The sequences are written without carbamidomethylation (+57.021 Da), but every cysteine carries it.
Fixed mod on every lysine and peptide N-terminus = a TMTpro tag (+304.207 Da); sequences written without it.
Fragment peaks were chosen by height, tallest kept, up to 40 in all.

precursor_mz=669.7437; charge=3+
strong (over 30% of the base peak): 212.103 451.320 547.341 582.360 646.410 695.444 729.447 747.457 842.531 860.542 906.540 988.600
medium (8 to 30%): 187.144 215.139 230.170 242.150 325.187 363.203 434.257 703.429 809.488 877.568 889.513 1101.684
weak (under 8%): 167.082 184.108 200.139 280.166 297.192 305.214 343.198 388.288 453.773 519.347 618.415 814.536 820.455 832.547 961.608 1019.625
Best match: ELVTLQLPNLMK
Confidence: 0.99
Modified residues: only the fixed ones
Elemental formula: C79[13C]14H161N17[15N]4O24S
Calculated mass: 2006.2095 Da
Error: -0.1 ppm
Share of listed intensity explained: 92%
Protein: Protein S100-A13 (S100A13, A0A9F3W021)
Order not fixed by the main ion series: none
Peak annotations: 451.320 y1 | 582.360 y2 | 695.444 y3 | 809.488 y4 | 906.540 y5 | 453.773 y5^2 | 1019.625 y6 | 434.257 b1 | 547.341 b2 | 646.410 b3 | 747.457 b4 | 860.542 b5 | 988.600 b6 | 1101.684 b7 | 889.513 y5-17 | 729.447 b4-18 | 842.531 b5-18 | 519.347 a2 | 618.415 a3 | 832.547 a5 | 184.108 internal-PN-28 | 187.144 internal-TL-28 | 212.103 internal-PN | 215.139 internal-TL | 242.150 internal-LQ | 325.187 internal-LPN | 343.198 internal-TLQ | 305.214 cleaved tag

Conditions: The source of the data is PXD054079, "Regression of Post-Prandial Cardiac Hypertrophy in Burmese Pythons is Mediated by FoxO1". Source organism: Python bivittatus. Experimental condition: material: heart ventricle tissue; mixed: pooled feeding timepoints (TMT multiplex). Proteins were subjected to digestion with trypsin. The measurements were made on Q Exactive HF-X. These are deconvoluted peaks, so an ion of higher charge, the precursor included, can appear at its 1+ m/z.